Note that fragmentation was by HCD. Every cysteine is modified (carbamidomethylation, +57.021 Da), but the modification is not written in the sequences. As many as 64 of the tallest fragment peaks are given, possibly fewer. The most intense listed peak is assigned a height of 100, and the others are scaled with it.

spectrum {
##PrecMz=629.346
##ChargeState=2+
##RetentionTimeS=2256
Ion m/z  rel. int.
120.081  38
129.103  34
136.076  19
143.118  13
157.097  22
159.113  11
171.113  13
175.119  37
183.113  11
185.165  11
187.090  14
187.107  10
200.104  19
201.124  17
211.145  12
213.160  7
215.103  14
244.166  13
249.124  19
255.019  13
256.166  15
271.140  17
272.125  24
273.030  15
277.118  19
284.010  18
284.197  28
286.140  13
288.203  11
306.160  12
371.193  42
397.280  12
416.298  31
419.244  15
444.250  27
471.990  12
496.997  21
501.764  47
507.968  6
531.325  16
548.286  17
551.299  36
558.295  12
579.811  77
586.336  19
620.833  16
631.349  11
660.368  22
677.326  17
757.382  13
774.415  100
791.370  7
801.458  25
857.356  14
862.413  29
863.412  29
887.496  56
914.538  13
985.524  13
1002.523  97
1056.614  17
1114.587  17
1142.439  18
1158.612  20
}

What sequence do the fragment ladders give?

The neutral mass of the precursor (m/z 629.346, 2+) is 1256.677 Da.

y ladder from the C-terminus, baseline water + proton = 19.018:
y1 175.119: +156.101 = R
y2 288.203: +113.084 = L/I
y3 416.298: +128.095 = K
y4 531.325: +115.027 = D
y5 660.368: +129.043 = E
y6 774.415: +114.047 = N
y7 887.496: +113.081 = L/I
y8 1002.523: +115.027 = D
y(n) 1158.612: +156.089 = a gap that could be R, or G + V
Remainder from the last y ion to MH+: 99.07 = V

For the b series, read from the N-terminus and start from a proton (1.007):
b(n) 157.097: +156.090 = a gap that could be R, or G + V
b(n) 256.166: +99.069 = V
b(n) 371.193: +115.027 = D

Between the cleavages of b 157.097 and y 1158.612, by the precursor mass: 57.02 = G

The spectrum is assigned to VGVDINEDKLR, calculated mass 1256.672 Da. Note that the steps do not separate L from I.

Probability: 0.99
Peak annotations: 129.10 a2, 157.10 b2, 175.12 y1, 187.11 int. VD-CO, 215.10 int. VD, 256.17 b3, 272.13 int. GVD, 288.20 y2, 371.19 b4, 416.30 y3, 444.25 y7++, 501.76 y8++, 531.33 y4, 551.30 y9++, 579.81 y10++, 620.83 parent-NH3++, 660.37 y5, 757.38 y6-NH3, 774.42 y6, 887.50 y7, 1002.52 y8, 1158.61 y10